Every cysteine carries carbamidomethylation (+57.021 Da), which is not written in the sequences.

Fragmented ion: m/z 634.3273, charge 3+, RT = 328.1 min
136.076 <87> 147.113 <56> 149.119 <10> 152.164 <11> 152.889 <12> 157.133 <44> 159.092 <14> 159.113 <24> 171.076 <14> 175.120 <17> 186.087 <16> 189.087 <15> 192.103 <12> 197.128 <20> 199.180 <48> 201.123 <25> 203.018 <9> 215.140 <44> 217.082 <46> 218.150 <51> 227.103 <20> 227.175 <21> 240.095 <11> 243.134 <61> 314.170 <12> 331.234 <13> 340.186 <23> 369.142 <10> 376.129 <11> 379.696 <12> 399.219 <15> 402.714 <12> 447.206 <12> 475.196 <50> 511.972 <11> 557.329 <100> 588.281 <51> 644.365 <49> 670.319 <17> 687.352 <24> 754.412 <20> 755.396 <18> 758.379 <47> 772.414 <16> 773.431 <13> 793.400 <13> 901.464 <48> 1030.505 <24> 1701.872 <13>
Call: TCNVLVALEEQSPEIAK
Certainty: confident
Modifications: only the fixed ones | Elemental formula: C81H137N21O29S | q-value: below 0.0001 | Observed mass: 1899.960 Da | Residues whose order the peaks leave open: T1-N3, P13-E14
Peak identities:
557.329: y5+
243.134: int LE
147.113: y1+
588.281: b5+
218.150: y2+
475.196: b4+
644.365: y6+
901.464: y8+
758.379: b7+
215.140: int LE-CO
201.123: y2-NH3+
1030.505: y9+
687.352: b6+
340.186: int PEI
754.412: y7-H2O+
227.103: int PE
755.396: y7-NH3+
670.319: b6-NH3+
772.414: y7+
331.234: y3+
314.170: y6-NH3++
376.129: b3+

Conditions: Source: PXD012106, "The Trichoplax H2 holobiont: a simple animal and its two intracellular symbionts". The sample derives from Trichoplax sp. H2. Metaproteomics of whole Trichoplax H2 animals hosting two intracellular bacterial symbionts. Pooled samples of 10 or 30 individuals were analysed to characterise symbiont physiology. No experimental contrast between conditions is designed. Protein cleavage by trypsin. Measured on Q Exactive (HCD).